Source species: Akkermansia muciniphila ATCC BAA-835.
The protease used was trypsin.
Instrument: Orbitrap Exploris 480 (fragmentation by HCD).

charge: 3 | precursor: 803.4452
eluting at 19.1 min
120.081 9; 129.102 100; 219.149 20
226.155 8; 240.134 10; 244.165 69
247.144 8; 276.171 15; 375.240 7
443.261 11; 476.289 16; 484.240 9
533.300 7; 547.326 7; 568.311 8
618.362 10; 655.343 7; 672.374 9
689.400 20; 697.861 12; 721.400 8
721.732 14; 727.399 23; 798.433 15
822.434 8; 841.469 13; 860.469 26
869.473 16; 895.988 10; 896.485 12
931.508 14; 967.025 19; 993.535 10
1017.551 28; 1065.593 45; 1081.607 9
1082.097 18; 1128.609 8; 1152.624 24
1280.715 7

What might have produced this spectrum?
VFKTAAAPAAAEKSPVAAPESAVPK, 0.99

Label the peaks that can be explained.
{"244.165": "y_2", "727.399": "y_7", "798.433": "y_8", "869.473": "y_9", "1065.593": "y_11", "533.300": "y_11(2+)", "1152.624": "y_12", "1280.715": "y_13", "860.469": "y_18(2+)", "895.988": "y_19(2+)", "931.508": "y_20(2+)", "967.025": "y_21(2+)", "1017.551": "y_22(2+)", "1081.607": "y_23(2+)", "721.400": "y_23(3+)", "247.144": "b_2", "375.240": "b_3", "476.289": "b_4", "547.326": "b_5", "618.362": "b_6", "689.400": "b_7", "1128.609": "b_12", "672.374": "b_14(2+)", "841.469": "b_18(2+)", "129.102": "y_1-H2O", "226.155": "y_2-H2O", "568.311": "y_12-NH3(2+)", "219.149": "a_2", "240.134": "int AAP", "276.171": "int FK", "484.240": "int PESAV", "120.081": "immonium F", "721.732": "y_23(3+) M+1", "896.485": "y_19(2+) M+1"}